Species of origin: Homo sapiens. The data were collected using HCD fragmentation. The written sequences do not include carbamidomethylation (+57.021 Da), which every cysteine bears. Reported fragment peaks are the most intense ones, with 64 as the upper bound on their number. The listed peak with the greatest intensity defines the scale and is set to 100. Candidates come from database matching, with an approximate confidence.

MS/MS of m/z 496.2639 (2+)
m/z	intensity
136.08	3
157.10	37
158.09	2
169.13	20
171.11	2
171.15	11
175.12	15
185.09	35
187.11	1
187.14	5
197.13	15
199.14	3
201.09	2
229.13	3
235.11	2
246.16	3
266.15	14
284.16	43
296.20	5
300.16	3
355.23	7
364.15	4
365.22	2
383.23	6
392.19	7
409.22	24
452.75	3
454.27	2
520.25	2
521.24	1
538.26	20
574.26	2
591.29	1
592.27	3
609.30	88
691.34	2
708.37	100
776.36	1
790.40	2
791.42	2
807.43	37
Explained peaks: y1 at 175.12; y2 at 246.16; y3 at 409.22; y4 at 538.26; y5 at 609.30; y6 at 708.37; y7 at 807.43; y8++ at 452.75; b2 at 185.09; b3 at 284.16; b4 at 383.23; b5 at 454.27; y1-NH3 at 158.09; y2-NH3 at 229.13; y3-NH3 at 392.19; y4-H2O at 520.25; y4-NH3 at 521.24; y5-H2O at 591.29; y5-NH3 at 592.27; y6-NH3 at 691.34; y7-NH3 at 790.40; b3-H2O at 266.15; b4-H2O at 365.22; a2 at 157.10; a4 at 355.23; internal-PV-CO at 169.13; internal-VA at 171.11; internal-VV-CO at 171.15; internal-PV at 197.13; internal-VV at 199.14; internal-AE at 201.09; internal-YA at 235.11; internal-PVV at 296.20; internal-VAE at 300.16; internal-AEY at 364.15; Imm-Y at 136.08
ID: SPVVAEYAR (0.99)
Molecular formula: C44H70N12O14; Precursor mass error: -0.2 ppm; Protein: Lck-interacting transmembrane adapter 1 (LIME1, Q9H400); Position in protein: 161-169; Organism: Homo sapiens; Order taken from the database: none